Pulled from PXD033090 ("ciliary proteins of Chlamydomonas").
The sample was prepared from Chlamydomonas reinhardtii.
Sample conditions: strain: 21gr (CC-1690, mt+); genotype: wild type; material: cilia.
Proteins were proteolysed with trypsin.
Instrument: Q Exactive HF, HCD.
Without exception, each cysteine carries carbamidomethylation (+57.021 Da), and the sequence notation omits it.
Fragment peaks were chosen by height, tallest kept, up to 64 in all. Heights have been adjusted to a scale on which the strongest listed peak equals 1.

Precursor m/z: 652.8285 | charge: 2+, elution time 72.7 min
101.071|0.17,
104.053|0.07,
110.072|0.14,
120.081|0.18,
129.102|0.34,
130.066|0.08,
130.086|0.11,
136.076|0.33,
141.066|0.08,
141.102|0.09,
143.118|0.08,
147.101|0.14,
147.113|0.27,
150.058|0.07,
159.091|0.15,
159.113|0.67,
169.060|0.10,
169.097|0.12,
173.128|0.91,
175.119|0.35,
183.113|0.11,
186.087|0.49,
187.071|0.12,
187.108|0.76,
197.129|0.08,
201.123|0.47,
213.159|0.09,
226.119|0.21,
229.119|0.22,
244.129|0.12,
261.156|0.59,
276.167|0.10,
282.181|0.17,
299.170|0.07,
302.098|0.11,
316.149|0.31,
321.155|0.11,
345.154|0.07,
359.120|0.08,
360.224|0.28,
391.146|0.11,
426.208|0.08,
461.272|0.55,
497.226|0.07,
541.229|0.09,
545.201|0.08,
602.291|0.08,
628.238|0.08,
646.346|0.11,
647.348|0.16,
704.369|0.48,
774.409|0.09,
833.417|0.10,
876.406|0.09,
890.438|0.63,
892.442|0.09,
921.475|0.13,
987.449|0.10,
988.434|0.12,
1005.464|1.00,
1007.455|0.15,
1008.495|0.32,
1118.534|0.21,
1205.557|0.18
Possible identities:
#1 VSIN[Deamidated]GEGWTVNK | almost certain, 99%
Modified residues: deamidation on N4 | Precursor mass error: +1.2 ppm | Matched intensity: 65% | Bond coverage: 10 of 11 | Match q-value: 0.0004 | Measured neutral mass: 1303.642 Da
Labelled peaks: 129.10 y1-H2O, 130.09 y1-NH3, 147.11 y1, 159.09 imm. W, 159.11 a2, 169.06 internal GE-H2O, 169.10 b2-H2O, 173.13 internal SI-CO, 183.11 internal SI-H2O, 187.07 internal GE, 187.11 b2, 201.12 internal SI, 229.12 internal IN[Deamidated], 244.13 y2-NH3, 261.16 y2, 282.18 b3-H2O, 302.10 internal N[Deamidated]GE, 316.15 internal SIN[Deamidated], 345.15 internal GWT, 359.12 internal N[Deamidated]GEG, 360.22 y3, 461.27 y4, 647.35 y5, 704.37 y6, 833.42 y7, 890.44 y8, 987.45 y9-H2O, 988.43 y9-NH3, 1005.46 y9